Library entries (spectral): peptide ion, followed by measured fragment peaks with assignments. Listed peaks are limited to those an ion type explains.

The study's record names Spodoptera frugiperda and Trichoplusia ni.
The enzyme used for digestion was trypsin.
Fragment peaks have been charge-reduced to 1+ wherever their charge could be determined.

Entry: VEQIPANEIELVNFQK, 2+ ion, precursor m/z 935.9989
141.102	1	int(PA-CO)
169.098	2	int(PA)
201.124	7	a2
214.155	7	int(QI-CO)
229.118	17	b2
240.098	3	int(EQ-H2O)
242.150	3	int(QI)
244.091	1	int(NE)
258.109	7	int(EQ)
258.145	2	y2-NH3
275.172	2	y2
283.141	4	int(PAN)
329.182	3	a3
339.166	2	b3-H2O
353.184	1	int(EQI-H2O)
357.177	69	b3
371.193	1	int(EQI)
390.179	1	int(NFQ)
412.183	12	int(PANE)
422.241	4	y3
442.266	4	a4
470.261	5	b4
486.221	1	int(NEIE)
519.261	2	y4-NH3
525.267	7	int(PANEI)
536.284	13	y4
635.353	9	y5
654.311	12	int(PANEIE)
731.407	1	y6-NH3
748.436	9	y6
859.466	2	y7-H2O
877.479	12	y7
881.443	1	b8
990.562	8	y8
1101.602	1	y9-H2O
1119.601	4	y9
1216.629	1	y10-NH3
1233.646	7	y10
1304.675	3	y11
1383.723	1	y12-H2O
1384.715	11	y12-NH3
1401.739	100	y12
1514.824	4	y13
Probability correct: 99%

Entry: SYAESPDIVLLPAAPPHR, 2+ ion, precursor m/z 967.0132
136.076	1	Y immonium
175.119	6	y1
201.086	6	int(AE)
213.087	6	int(PD)
223.108	11	a2
251.103	11	b2
288.118	5	int(AES)
322.140	7	b3
326.170	9	int(PDI)
364.151	2	int(YAE)
413.202	2	int(SPDI)
425.239	6	int(PDIV)
451.182	2	b4
489.257	6	y4-NH3
506.284	25	y4
538.213	2	b5
745.411	100	y7
858.492	22	y8
863.376	2	b8
962.454	2	b9
971.578	35	y9
1070.652	17	y10
1183.731	5	y11
1298.760	2	y12
1395.808	69	y13
Probability correct: 99%

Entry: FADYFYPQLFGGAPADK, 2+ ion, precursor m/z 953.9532
120.081	22	F immonium
130.086	2	y1-NH3
136.076	6	Y immonium
191.118	4	a2
219.113	4	b2
226.119	11	int(PQ)
251.104	8	int(DY-CO)
262.141	3	y2
279.098	3	int(DY)
283.143	15	int(YF-CO)
284.125	2	int(PAD)
311.139	15	int(YF)
334.139	38	b3
339.203	9	int(PQL)
350.136	9	int(ADY)
426.169	9	int(DYF)
430.229	34	y4
469.209	18	a4
486.271	3	int(PQLF)
497.205	10	b4
501.264	4	y5
558.286	3	y6
615.319	19	y7
644.265	3	b5
762.383	20	y8
875.465	14	y9
1003.515	3	y10
1015.434	2	b8-NH3
1082.582	2	y11-H2O
1100.575	100	y11
1263.636	26	y12
1410.713	9	y13
Probability correct: 99%